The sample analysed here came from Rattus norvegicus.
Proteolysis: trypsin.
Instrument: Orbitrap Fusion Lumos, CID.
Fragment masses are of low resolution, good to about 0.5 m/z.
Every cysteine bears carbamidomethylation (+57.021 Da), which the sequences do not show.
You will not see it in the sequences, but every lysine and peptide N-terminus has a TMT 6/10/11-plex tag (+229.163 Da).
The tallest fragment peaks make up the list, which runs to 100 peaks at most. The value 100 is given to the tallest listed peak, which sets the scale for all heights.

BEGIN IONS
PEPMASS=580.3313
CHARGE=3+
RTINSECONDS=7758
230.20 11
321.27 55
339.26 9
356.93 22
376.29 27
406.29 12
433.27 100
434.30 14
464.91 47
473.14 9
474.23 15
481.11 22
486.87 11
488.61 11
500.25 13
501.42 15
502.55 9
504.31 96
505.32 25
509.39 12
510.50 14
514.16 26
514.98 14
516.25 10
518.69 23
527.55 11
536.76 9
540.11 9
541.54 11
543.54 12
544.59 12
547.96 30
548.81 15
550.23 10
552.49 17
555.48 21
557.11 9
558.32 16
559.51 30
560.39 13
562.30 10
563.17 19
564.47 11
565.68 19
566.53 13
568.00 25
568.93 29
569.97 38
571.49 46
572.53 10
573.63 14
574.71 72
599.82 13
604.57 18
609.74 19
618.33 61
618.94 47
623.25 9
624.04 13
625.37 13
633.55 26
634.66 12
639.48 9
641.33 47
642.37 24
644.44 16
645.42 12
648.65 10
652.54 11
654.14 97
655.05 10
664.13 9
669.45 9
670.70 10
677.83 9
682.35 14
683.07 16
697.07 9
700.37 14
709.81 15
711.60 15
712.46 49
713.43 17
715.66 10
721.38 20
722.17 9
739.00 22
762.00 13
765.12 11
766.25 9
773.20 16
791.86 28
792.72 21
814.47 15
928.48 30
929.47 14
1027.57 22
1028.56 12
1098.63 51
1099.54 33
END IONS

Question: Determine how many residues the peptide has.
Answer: 12 amino acid residues.

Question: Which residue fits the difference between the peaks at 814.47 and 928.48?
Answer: The peaks are 114.01 apart, matching asparagine (N) with residue mass 114.04.

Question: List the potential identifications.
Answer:
  EDLLNNVAHAGK, secure

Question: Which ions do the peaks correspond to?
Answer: 321.27 is y4^2, 376.29 is y1, 406.29 is y6^2, 433.27 is y2, 434.30 is y2 isotope, 464.91 is b6^2, 474.23 is b2, 504.31 is y3, 505.32 is y3 isotope, 574.71 is p-H2O^3, 618.33 is b9^2, 633.55 is y10^2, 641.33 is y4, 642.37 is y4 isotope, 654.14 is b10^2, 700.37 is b4, 712.46 is y5, 713.43 is y5 isotope, 814.47 is b5, 928.48 is b6, 929.47 is b6 isotope, 1027.57 is b7, 1028.56 is b7 isotope, 1098.63 is b8, 1099.54 is b8 isotope

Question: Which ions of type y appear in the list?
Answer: y1, y2, y3, y4, y5, y6 and y10.